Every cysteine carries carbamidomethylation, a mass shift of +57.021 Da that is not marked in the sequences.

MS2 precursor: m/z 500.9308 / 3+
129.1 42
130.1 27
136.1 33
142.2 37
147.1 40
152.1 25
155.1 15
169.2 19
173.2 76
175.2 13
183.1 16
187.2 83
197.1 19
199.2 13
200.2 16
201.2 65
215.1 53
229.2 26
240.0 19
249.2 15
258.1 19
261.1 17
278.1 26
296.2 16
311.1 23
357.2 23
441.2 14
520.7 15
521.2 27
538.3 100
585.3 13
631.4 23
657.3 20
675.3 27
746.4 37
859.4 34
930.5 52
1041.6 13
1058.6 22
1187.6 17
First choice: LTVEQALAHPYMK [high, 99%]
Modified residues: none; Molecular formula: C68H109N17O19S; Calculated monoisotopic mass: 1499.7806 Da; Mass error: -6.7 ppm; Cleavages seen: 11 of 12; Protein: Mitogen-activated protein kinase (AB1Y20_002178, A0AB34J770); Location: 294-306; Precursor neutral mass: 1499.771 Da
Peaks accounted for: 538.3: y4, 187.2: a2, 215.1: b2, 930.5: y8, 129.1: y1-H2O, 147.1: y1, 746.4: y6, 859.4: y7, 136.1: Y immonium, 675.3: y5, 278.1: y2, 311.1: y8(3+), 1058.6: y9, 657.3: y5-H2O, 197.1: b2-H2O, 1187.6: y10, 296.2: b3-H2O, 441.2: y3

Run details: organism=Prymnesium parvum. Digestion enzyme: trypsin. Acquisition: HCD on Orbitrap Fusion. Fragments were measured at unit resolution, so match them within 0.5 m/z.